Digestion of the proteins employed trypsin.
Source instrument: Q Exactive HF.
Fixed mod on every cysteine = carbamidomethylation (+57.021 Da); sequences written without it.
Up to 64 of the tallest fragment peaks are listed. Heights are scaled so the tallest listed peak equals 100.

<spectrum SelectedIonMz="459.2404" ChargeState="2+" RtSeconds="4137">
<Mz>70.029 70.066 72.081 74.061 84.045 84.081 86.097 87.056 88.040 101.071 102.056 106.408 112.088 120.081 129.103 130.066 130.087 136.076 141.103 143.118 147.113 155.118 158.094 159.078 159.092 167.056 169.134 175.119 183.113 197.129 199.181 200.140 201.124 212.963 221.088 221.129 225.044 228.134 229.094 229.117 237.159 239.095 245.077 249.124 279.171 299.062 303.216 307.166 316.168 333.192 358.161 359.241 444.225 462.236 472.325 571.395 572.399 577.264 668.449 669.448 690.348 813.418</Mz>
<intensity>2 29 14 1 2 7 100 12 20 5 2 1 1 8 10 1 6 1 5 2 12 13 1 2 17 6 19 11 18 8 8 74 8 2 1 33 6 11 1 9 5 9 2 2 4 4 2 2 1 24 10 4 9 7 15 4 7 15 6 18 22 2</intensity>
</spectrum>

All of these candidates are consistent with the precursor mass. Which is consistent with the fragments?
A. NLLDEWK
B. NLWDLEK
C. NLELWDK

Pick A, NLLDEWK. Matches (b and y ions) = 6 for A, 3 for B and 3 for C.

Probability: 99%
Labelled peaks:
- 147.11: y1
- 333.19: y2
- 462.24: y3
- 577.26: y4
- 690.35: y5
- 228.13: b2
- 129.10: y1-H2O
- 130.09: y1-NH3
- 316.17: y2-NH3
- 444.23: y3-H2O
- 87.06: a1
- 200.14: a2
- 201.12: internal LD-CO
- 229.12: internal LD
- 245.08: internal DE
- 358.16: internal LDE
- 84.05: imm(E-H2O)
- 84.08: imm(K-NH3)
- 86.10: imm(L/I)
- 88.04: imm(D)
- 102.06: imm(E)
- 159.09: imm(W)
Probable co-eluting peptide: TFPVIALR (2+), giving y1 175.12, b2 249.12, y3 359.24, y4 472.33, y5 571.40, y6 668.45